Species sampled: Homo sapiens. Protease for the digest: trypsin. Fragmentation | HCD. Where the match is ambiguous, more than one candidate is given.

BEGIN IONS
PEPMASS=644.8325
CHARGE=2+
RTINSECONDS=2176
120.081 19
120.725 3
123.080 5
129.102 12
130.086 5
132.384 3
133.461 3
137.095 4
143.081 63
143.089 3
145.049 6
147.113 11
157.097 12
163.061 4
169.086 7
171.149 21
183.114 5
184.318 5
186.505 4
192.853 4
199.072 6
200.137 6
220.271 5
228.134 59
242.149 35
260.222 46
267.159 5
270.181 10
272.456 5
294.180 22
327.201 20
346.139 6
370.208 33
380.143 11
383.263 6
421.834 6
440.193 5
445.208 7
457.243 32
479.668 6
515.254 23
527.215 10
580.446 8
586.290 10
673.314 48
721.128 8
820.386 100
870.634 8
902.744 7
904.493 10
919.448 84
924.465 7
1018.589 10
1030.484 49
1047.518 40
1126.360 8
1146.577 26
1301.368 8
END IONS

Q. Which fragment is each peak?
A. 147.113: y1 +K; 294.180: y2 +F; 457.243: y3 +Y; 586.290: y4 +E; 673.314: y5 +S; 820.386: y6 +F; 919.448: y7 +V; 1047.518: y8 +Q; 1146.577: y9 +V; 143.081: b1 +(+43.01)-V; 242.149: b2 +V; 370.208: b3 +Q; 129.102: y1-H2O; 130.086: y1-NH3; 1030.484: y8-NH3; 515.254: y8-H2O^2; 200.137: int(VQ-CO); 228.134: int(VQ); 327.201: int(VQV); 380.143: int(SEY); 527.215: int(FSEY); 120.081: F immonium

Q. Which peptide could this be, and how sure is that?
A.
- (+43.01)-VVQVFSEYFK [99%]

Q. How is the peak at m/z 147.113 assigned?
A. m/z 147.113 corresponds to y1, i.e. the last residue (K), charge 1+.

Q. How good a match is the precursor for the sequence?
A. Compared with the calculated m/z (644.8322), the error amounts to +0.4 ppm.

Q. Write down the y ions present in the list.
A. y1, y2, y3, y4, y5, y6, y7, y8 and y9.

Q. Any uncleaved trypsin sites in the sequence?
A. No missed sites.